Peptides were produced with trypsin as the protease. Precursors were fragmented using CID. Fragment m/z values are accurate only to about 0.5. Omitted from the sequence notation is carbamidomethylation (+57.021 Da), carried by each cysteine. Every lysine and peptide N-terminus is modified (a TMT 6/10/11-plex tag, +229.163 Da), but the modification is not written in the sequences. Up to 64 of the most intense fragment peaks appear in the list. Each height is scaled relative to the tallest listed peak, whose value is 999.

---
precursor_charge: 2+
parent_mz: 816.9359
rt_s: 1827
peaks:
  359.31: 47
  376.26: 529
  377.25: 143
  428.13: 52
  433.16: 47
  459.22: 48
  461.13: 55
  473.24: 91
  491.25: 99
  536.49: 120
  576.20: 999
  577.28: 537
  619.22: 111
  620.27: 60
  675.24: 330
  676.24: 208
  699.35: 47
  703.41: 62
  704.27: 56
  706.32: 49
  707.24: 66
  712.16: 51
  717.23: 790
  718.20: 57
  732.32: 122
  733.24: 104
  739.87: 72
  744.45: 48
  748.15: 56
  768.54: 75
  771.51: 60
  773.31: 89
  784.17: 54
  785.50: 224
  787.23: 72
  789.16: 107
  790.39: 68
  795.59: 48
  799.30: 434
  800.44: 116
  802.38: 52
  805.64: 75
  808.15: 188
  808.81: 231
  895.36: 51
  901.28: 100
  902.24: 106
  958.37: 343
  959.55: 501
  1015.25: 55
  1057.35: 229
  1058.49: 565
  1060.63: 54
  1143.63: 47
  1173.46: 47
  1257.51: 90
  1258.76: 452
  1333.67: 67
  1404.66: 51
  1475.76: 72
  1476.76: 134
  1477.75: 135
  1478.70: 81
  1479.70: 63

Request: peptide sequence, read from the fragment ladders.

The precursor ion (m/z 816.9359, charge 2+) has a neutral mass of 1631.857 Da.

From the C-terminus, the y series, with water plus one proton (19.018) as its origin:
y1 376.26: +357.24 = K(+229.16)
y2 491.25: +114.99 = D
y3 619.22: +127.97 = Q
y4 732.32: +113.10 = L/I
y6 958.37: +226.05 = maybe E + P, or L/I + L/I; order not shown
y7 1057.35: +98.98 = V
Subtracting the last y ion from MH+: 575.51 = maybe C(+57.02) + W, after taking off the terminal +229.16; order not shown

b series, N-terminal residue first, counted from a proton (1.007):
b2 461.13: +460.12 = maybe A + C(+57.02), after taking off the terminal +229.16; order not shown
b3 576.20: +115.07 = D
b4 675.24: +99.04 = V
b6 901.28: +226.04 = maybe E + P, or L/I + L/I; order not shown
b(n) 1257.51: +356.23 = a gap, not read here
Step from the final b ion to the whole peptide (MH+ - H2O): 357.34 = K(+229.16)

The steps fix {460.12}DV{226.04}LQDK, where a mass stands for residues that they leave open. Read L as L or I.

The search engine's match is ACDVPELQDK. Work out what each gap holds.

- (+229.16)-AC(+57.02): calculated 460.231, observed 460.12
- PE: calculated 226.095, observed 226.04
Its calculated mass is 1631.859 Da, and the precursor gives 1631.857.

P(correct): 0.99
Peak annotations:
y(1)	376.26
y(1) isotope	377.25
a(2)	433.16
b(2)	461.13
y(2)-H2O	473.24
y(2)	491.25
b(3)	576.20
y(3)	619.22
y(3) isotope	620.27
b(4)	675.24
y(4)	732.32
p-H2O++	808.15
p-NH3++	808.81
b(6)	901.28
y(6)	958.37
y(7)	1057.35
b(9)	1257.51